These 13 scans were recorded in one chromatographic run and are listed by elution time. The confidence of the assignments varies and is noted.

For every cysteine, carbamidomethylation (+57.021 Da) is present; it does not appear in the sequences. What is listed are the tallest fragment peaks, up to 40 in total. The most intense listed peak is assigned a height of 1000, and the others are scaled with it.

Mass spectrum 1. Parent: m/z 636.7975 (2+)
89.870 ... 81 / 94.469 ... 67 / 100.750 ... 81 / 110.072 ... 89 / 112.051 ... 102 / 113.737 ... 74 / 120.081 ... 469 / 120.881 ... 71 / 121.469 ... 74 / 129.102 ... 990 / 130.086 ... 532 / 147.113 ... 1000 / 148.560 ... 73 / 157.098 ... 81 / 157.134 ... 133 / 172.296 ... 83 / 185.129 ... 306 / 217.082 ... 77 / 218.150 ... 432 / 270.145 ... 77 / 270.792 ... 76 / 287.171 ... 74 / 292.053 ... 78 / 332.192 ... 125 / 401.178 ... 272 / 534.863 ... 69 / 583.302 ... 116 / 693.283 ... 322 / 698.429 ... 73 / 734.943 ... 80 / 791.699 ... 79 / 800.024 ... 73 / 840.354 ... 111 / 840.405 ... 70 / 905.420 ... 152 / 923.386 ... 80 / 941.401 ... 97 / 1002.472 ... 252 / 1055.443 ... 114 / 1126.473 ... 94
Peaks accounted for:
ion	m/z
y1	147.113
y2	218.150
y3	332.192
b3	401.178
b5	693.283
b6	840.354
b7	941.401
b8	1055.443
b9	1126.473
y1-H2O	129.102
y1-NH3	130.086
b7-H2O	923.386
imm(F)	120.081
Sequence: REDYEFTNAK
Match confidence: 95%
Theoretical neutral mass: 1271.5782 Da
Mass error: +1.7 ppm
Backbone bonds with an ion: 6 of 9
Neutral mass: 1271.580 Da
Order not fixed by the main ion series: R1-D3, Y4-E5

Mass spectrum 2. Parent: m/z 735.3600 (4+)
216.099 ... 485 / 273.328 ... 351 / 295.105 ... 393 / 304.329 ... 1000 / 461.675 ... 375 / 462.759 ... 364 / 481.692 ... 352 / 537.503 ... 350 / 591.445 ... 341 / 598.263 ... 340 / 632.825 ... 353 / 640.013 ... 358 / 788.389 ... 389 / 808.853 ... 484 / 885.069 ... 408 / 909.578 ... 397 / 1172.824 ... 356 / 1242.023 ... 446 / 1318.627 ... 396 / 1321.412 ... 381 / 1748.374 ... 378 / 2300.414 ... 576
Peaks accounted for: no assignments
Sequence: unknown
Neutral mass: 2937.411 Da

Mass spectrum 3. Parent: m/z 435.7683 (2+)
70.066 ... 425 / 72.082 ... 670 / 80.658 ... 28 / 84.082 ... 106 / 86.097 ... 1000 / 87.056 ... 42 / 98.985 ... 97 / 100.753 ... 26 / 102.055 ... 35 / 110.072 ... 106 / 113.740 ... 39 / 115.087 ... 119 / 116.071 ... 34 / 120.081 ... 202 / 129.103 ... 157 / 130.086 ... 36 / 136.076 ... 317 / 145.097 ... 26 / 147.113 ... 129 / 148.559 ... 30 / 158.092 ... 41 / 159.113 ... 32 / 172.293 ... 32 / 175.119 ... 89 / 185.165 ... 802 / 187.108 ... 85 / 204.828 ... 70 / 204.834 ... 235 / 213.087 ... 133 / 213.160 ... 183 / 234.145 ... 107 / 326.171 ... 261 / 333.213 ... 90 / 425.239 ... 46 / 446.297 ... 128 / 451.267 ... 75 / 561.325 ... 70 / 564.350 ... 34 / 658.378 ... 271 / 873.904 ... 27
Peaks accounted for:
ion	m/z
y1	147.113
y2	234.145
y3	333.213
y4	446.297
y5	561.325
y6	658.378
b2	213.160
b4	425.239
y1-H2O	129.103
y1-NH3	130.086
a2	185.165
int VS-CO	159.113
int VS	187.108
int PD	213.087
int LPD	326.171
imm(P)	70.066
imm(V)	72.082
imm(K-NH3)	84.082
imm(L/I)	86.097
Sequence: VLPDLVSK
Match confidence: 95%
Theoretical neutral mass: 869.5222 Da
Mass error: -0.2 ppm
Backbone bonds with an ion: 6 of 7
Neutral mass: 869.522 Da
Order not fixed by the main ion series: V1-L2

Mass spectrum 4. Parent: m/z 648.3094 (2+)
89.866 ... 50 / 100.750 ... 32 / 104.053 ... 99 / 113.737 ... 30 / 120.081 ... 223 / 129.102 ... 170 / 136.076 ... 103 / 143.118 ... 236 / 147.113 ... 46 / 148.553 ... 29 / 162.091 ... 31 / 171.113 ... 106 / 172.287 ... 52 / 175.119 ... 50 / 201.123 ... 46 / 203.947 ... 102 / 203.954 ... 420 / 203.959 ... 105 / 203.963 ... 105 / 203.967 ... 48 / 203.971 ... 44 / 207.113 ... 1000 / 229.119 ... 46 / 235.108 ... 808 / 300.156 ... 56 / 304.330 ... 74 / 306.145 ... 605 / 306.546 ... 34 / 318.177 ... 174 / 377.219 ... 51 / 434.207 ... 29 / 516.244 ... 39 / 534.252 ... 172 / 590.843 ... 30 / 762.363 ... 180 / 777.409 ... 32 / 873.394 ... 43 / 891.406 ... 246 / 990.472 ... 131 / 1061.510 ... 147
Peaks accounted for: no assignments
Sequence: none found
Neutral mass: 1294.604 Da

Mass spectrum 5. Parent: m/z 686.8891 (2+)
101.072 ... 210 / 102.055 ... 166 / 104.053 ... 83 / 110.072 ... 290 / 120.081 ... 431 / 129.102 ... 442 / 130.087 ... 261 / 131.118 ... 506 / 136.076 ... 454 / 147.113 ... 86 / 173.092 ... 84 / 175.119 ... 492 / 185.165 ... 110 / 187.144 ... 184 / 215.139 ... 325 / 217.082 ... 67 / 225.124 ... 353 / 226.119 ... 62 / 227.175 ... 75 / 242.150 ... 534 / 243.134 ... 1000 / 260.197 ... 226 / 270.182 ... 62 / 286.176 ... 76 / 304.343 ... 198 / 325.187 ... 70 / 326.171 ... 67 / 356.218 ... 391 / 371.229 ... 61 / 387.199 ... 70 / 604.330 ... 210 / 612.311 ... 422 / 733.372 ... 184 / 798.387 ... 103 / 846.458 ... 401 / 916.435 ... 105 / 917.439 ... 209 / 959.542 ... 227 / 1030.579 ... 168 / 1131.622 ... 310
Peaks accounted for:
ion	m/z
y1	147.113
y2	260.197
y5	604.330
y6	733.372
y7	846.458
y8	959.542
y9	1030.579
y10	1131.622
b2	242.150
y1-H2O	129.102
y1-NH3	130.087
y3-H2O	371.229
b2-NH3	225.124
b3-H2O	325.187
b3-NH3	326.171
int TAL	286.176
int LLE	356.218
imm(Q)	101.072
imm(E)	102.055
Sequence: LQTALLESQELK
Match confidence: 99%
Theoretical neutral mass: 1371.7609 Da
Mass error: +2.0 ppm
Backbone bonds with an ion: 8 of 11
Neutral mass: 1371.764 Da
Order not fixed by the main ion series: L1-Q2, S8-E10

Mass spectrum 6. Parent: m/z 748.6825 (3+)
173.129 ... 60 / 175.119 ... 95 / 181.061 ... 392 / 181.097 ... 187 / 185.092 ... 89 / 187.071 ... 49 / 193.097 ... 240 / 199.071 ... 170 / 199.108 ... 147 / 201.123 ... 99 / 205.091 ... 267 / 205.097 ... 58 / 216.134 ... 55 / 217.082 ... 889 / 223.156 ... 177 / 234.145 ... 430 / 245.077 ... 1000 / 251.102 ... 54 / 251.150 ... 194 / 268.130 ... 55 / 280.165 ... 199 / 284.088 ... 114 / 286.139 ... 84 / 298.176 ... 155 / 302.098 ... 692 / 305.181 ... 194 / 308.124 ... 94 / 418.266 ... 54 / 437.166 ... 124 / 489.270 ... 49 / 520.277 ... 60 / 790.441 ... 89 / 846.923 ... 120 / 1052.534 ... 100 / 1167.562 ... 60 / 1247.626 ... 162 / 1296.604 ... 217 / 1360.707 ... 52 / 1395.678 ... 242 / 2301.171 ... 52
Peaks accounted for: no assignments
Sequence: not identified
Neutral mass: 2243.026 Da

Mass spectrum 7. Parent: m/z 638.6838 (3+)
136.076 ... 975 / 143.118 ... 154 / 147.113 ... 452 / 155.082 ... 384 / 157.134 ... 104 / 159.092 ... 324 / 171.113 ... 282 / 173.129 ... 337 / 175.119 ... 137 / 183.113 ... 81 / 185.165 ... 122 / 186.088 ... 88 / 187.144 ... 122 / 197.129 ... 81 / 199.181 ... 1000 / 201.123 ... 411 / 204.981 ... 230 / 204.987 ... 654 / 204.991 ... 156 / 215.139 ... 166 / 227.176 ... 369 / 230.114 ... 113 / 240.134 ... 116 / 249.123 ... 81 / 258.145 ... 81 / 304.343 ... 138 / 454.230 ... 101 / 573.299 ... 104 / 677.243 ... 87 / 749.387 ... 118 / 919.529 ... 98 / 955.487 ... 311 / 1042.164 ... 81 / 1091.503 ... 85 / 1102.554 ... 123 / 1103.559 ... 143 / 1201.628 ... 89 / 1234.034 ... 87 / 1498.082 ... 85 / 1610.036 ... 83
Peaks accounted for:
ion	m/z
y1	147.113
y4	454.230
y8	955.487
y9	1102.554
y10	1201.628
b2	227.176
a2	199.181
int GTV-H2O	240.134
int GTV	258.145
imm(Y)	136.076
y9+i	1103.559
Sequence: IIVTQGTVFPKFEYGSK
Match confidence: 90%
Theoretical neutral mass: 1913.0299 Da
Mass error: -0.1 ppm
Backbone bonds with an ion: 6 of 16
Neutral mass: 1913.030 Da
Order not fixed by the main ion series: V3-T7, P10-E13, Y14-S16

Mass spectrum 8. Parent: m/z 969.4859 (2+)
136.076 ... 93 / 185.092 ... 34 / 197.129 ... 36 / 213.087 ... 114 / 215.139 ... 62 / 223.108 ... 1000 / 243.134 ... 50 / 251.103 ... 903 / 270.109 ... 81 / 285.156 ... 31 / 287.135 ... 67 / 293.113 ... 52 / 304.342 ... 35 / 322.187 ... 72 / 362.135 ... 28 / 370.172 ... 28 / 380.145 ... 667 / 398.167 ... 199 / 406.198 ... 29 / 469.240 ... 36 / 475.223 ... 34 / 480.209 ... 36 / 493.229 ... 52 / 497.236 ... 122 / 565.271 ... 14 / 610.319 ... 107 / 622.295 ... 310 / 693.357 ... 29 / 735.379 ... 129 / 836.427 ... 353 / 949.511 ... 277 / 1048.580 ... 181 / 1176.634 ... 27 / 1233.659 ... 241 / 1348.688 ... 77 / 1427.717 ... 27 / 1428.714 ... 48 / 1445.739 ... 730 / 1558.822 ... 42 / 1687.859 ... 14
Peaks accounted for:
ion	m/z
y10^2	610.319
y12	1445.739
y13	1558.822
y14	1687.859
b2	251.103
b3	380.145
b4	493.229
y12-H2O	1427.717
y12-NH3	1428.714
b3-H2O	362.135
b4-H2O	475.223
a2	223.108
int EL-CO	215.139
int EL	243.134
int YE	293.113
int YEL	406.198
imm(Y)	136.076
Sequence: SYELEPGQHVRLPCPR
Match confidence: 70%
Neutral mass: 1936.957 Da

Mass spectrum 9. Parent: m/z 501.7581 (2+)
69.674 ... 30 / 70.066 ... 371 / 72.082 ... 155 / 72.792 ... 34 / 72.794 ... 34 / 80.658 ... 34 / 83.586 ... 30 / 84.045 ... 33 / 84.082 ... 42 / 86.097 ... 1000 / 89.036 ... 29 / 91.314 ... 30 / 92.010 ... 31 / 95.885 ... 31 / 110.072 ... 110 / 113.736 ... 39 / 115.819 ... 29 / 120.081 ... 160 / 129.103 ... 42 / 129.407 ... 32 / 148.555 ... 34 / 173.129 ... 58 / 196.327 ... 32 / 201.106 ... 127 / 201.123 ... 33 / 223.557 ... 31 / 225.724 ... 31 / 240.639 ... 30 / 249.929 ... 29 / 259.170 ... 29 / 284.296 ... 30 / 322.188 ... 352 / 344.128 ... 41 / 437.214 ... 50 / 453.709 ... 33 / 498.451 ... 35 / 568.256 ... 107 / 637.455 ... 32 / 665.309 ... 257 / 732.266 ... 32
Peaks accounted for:
ion	m/z
y2	322.188
y3	437.214
y4	568.256
y5	665.309
a1	84.045
int PMD	344.128
imm(P)	70.066
imm(L/I)	86.097
imm(F)	120.081
Sequence: [Gln->pyro-Glu]-QIIPMDFR
Match confidence: 50%
Neutral mass: 1001.502 Da

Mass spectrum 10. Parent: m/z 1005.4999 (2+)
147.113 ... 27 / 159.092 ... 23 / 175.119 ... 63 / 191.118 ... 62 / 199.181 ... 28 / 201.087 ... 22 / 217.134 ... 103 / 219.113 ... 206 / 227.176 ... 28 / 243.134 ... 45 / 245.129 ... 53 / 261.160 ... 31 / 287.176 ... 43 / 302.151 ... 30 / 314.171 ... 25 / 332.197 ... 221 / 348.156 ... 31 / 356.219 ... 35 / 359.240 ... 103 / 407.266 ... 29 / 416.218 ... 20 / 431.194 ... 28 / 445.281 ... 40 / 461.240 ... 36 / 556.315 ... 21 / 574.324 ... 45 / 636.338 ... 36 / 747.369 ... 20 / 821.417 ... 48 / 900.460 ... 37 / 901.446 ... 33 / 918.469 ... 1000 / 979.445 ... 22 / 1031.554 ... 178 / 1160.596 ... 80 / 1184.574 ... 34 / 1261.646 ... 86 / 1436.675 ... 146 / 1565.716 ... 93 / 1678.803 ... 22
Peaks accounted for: no assignments
Sequence: not identified
Neutral mass: 2008.985 Da

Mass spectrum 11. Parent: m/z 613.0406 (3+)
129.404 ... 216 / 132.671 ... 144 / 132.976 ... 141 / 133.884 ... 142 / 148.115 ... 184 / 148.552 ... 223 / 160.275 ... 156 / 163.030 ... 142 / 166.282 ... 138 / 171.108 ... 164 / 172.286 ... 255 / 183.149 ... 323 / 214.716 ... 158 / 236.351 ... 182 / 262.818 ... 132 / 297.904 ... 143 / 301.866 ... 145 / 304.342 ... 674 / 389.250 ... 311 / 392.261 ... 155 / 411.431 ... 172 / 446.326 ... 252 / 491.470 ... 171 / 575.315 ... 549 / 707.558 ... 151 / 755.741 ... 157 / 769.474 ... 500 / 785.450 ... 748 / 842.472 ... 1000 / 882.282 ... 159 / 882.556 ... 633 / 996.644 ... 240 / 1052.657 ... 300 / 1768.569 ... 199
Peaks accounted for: no assignments
Sequence: none found
Neutral mass: 1836.100 Da

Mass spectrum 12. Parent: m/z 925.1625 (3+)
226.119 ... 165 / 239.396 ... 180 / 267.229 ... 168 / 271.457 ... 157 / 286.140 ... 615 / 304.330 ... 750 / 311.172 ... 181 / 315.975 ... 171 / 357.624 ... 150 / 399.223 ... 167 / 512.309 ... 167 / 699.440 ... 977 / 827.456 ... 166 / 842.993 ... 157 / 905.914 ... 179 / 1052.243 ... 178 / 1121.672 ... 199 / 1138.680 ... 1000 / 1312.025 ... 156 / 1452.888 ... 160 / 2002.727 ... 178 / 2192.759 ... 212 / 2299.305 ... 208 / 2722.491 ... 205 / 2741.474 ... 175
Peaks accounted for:
ion	m/z
y7	699.440
y11	1138.680
b3	286.140
b4	399.223
b5	512.309
int PQ	226.119
Sequence: VGELIEDMVGYNLTTPQTLPSGVLVK
Match confidence: 60%
Neutral mass: 2772.466 Da

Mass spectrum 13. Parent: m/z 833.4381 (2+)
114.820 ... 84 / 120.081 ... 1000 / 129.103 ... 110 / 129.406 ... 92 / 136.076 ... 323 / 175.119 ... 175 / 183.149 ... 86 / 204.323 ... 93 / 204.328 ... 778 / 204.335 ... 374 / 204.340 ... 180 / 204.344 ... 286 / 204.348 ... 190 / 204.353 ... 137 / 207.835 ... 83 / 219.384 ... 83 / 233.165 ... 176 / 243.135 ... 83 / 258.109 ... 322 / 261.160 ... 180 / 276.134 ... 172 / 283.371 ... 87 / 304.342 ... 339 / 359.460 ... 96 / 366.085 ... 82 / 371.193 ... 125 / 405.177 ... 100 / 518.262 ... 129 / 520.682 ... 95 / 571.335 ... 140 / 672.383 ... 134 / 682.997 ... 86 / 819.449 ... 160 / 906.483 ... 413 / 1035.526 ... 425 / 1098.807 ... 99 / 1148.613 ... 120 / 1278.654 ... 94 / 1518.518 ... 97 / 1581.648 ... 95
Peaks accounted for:
ion	m/z
y1	175.119
y4	571.335
y5	672.383
y6	819.449
y7	906.483
y8	1035.526
y9	1148.613
b2	261.160
b4	518.262
a2	233.165
int QEL	371.193
int FQE	405.177
imm(F)	120.081
Sequence: LFQELESFTPLWR
Match confidence: 99%
Theoretical neutral mass: 1664.8562 Da
Mass error: +3.2 ppm
Backbone bonds with an ion: 8 of 12
Neutral mass: 1664.862 Da
Order not fixed by the main ion series: L1-F2, Q3-E4, P10-W12

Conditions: Peptides were generated by digestion with trypsin. The mass spectrometer used for acquisition was Q Exactive.